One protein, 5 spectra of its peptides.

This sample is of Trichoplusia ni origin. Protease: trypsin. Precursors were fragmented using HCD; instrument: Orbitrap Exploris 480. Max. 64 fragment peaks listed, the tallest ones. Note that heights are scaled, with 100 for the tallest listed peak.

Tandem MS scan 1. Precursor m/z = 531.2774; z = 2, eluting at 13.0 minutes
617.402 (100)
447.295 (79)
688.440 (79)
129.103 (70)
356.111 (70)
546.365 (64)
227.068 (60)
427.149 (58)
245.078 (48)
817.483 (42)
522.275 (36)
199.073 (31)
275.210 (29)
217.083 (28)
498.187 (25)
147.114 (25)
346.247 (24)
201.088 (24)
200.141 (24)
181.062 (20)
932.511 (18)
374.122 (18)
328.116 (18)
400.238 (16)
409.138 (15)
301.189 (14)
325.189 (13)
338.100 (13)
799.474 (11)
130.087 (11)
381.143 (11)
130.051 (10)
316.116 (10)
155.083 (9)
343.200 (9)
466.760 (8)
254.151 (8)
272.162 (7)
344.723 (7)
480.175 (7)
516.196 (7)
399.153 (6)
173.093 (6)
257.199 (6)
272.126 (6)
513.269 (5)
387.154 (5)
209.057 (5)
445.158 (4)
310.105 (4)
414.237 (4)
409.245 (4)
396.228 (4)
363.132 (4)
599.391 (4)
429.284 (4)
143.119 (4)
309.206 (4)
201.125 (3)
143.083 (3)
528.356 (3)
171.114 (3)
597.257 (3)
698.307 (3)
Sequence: EDEAAVTAKK
ID confidence: near certain, 99%
Labelled peaks:
129.103 → y1-H2O
130.087 → y1-NH3
143.083 → internal-AA
143.119 → internal-AV-CO
147.114 → y1
155.083 → internal-TA-H2O
171.114 → internal-AV
173.093 → internal-TA
200.141 → internal-AK
201.088 → internal-EA
201.125 → internal-VT
217.083 → a2
227.068 → b2-H2O
245.078 → b2
254.151 → internal-AVT-H2O
257.199 → y2-H2O
272.126 → internal-EAA
272.162 → internal-AVT
275.210 → y2
301.189 → internal-TAK
309.206 → y6++
316.116 → internal-DEA
343.200 → internal-AAVT
344.723 → y7++
346.247 → y3
356.111 → b3-H2O
374.122 → b3
387.154 → internal-DEAA
400.238 → y8-H2O++
409.245 → y8++
427.149 → b4-H2O
429.284 → y4-H2O
445.158 → b4
447.295 → y4
466.760 → y9++
498.187 → b5-H2O
516.196 → b5
522.275 → precursor-H2O++
528.356 → y5-H2O
546.365 → y5
597.257 → b6-H2O
599.391 → y6-H2O
617.402 → y6
688.440 → y7
698.307 → b7-H2O
799.474 → y8-H2O
817.483 → y8
932.511 → y9

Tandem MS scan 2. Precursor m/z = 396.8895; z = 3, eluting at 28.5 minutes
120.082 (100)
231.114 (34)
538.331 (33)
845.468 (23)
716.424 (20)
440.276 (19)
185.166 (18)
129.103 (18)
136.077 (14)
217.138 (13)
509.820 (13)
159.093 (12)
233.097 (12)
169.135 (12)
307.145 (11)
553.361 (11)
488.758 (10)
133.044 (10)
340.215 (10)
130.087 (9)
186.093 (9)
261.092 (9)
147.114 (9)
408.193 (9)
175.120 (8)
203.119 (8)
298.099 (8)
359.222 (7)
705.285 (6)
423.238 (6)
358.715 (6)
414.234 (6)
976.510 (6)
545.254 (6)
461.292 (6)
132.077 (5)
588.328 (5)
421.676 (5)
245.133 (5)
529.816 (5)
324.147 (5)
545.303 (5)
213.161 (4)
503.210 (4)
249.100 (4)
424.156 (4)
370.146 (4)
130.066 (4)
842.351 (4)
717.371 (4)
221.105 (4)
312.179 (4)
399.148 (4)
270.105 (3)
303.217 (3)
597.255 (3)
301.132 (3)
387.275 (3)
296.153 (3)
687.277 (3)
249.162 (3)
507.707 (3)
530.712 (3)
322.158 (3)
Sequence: VLMEYIHRK
ID confidence: near certain, 99%
Labelled peaks:
129.103 → y1-H2O
130.087 → y1-NH3
136.077 → imm. Y
147.114 → y1
185.166 → a2
213.161 → b2
303.217 → y2
358.715 → y5++
414.234 → y6-H2O++
423.238 → y6++
424.156 → internal-MEY
440.276 → y3
488.758 → y7++
545.303 → y8++
553.361 → y4
716.424 → y5
845.468 → y6
976.510 → y7

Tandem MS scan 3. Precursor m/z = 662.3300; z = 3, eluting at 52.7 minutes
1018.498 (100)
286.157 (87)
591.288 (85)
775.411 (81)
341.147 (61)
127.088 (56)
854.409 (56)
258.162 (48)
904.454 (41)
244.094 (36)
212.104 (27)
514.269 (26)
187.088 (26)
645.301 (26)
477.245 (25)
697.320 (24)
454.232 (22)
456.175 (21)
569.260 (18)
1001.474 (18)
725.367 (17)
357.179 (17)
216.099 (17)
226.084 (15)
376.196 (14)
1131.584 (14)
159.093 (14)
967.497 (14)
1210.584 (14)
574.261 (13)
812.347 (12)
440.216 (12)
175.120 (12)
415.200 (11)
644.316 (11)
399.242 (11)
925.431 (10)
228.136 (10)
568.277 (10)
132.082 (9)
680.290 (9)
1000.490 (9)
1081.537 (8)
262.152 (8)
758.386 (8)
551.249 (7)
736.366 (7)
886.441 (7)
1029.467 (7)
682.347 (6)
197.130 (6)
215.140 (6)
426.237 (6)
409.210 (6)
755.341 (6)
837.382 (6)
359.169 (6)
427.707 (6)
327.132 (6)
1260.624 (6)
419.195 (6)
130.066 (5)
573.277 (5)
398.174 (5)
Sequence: VWLDPNEINEIANTNSR
ID confidence: near certain, 99%
Labelled peaks:
159.093 → imm. W
175.120 → y1
212.104 → internal-PN
216.099 → internal-NT
226.084 → internal-NE-H2O
228.136 → internal-IN
244.094 → internal-NE
258.162 → a2
262.152 → y2
286.157 → b2
327.132 → internal-DPN
341.147 → internal-PNE
357.179 → internal-NEI
359.169 → y3-NH3
376.196 → y3
399.242 → b3
415.200 → internal-WLD
440.216 → internal-LDPN
454.232 → internal-PNEI
456.175 → internal-DPNE
477.245 → y4
514.269 → b4
568.277 → internal-PNEIN
573.277 → y5-H2O
574.261 → y5-NH3
591.288 → y5
644.316 → y6-H2O
645.301 → y6-NH3
697.320 → internal-PNEINE
725.367 → b6
736.366 → y13++
758.386 → y7-NH3
775.411 → y7
837.382 → b7-NH3
854.409 → b7
886.441 → y8-H2O
904.454 → y8
967.497 → b8
1000.490 → y9-H2O
1001.474 → y9-NH3
1018.498 → y9
1081.537 → b9
1131.584 → y10
1210.584 → b10
1260.624 → y11

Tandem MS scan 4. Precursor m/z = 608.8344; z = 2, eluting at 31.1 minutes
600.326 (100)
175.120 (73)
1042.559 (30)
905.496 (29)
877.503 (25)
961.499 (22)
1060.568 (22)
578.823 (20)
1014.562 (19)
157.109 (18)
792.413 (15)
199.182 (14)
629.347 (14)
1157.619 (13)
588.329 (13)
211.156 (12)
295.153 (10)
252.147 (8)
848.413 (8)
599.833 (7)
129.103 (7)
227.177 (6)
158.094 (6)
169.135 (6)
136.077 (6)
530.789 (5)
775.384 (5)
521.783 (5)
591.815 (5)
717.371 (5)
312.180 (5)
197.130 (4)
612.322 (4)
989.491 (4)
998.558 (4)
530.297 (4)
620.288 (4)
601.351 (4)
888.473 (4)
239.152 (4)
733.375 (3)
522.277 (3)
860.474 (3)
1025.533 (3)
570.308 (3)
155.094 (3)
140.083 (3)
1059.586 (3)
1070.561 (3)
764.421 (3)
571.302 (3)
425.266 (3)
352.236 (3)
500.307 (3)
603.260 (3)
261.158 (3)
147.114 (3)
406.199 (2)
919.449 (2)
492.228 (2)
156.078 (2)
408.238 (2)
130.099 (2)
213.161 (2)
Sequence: RVLMEYIHR
ID confidence: near certain, 99%
Labelled peaks:
136.077 → imm. Y
157.109 → y1-H2O
158.094 → y1-NH3
175.120 → y1
213.161 → internal-VL
239.152 → b2-NH3
295.153 → y2-NH3
312.180 → y2
352.236 → b3-NH3
406.199 → internal-EYI
408.238 → y3-NH3
425.266 → y3
500.307 → b4
521.783 → b8++
522.277 → y8-NH3++
530.789 → y8++
571.302 → y4-NH3
588.329 → y4
599.833 → precursor-H2O++
600.326 → precursor-NH3++
601.351 → a5
612.322 → b5-NH3
629.347 → b5
717.371 → y5
764.421 → a6
775.384 → b6-NH3
792.413 → b6
848.413 → y6
877.503 → a7
888.473 → b7-NH3
905.496 → b7
961.499 → y7
1014.562 → a8
1025.533 → b8-NH3
1042.559 → b8
1060.568 → y8

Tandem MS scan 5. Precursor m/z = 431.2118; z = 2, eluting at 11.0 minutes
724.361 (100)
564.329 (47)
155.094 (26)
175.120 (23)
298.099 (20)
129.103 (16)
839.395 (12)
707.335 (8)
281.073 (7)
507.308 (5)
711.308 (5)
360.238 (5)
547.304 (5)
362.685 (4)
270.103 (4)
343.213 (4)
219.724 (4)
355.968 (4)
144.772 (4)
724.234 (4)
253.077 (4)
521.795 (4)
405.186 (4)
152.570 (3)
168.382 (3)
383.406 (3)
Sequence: HC(cam)GFGKR
ID confidence: near certain, 99%
Labelled peaks:
175.120 → y1
270.103 → a2
298.099 → b2
343.213 → y3-NH3
360.238 → y3
362.685 → y6++
507.308 → y4
547.304 → y5-NH3
564.329 → y5
707.335 → y6-NH3
724.361 → y6

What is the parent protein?
Ribosomal protein L19 (LOC113496638, A0A7E5VTX2).

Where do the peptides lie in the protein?
VWLDPNEINEIANTNSR (22-38), HCGFGKR (75-81), RVLMEYIHR (136-144), VLMEYIHRK (137-145), EDEAAVTAKK (191-200).

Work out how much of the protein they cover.
Coverage: 44 of 200 residues, 22%.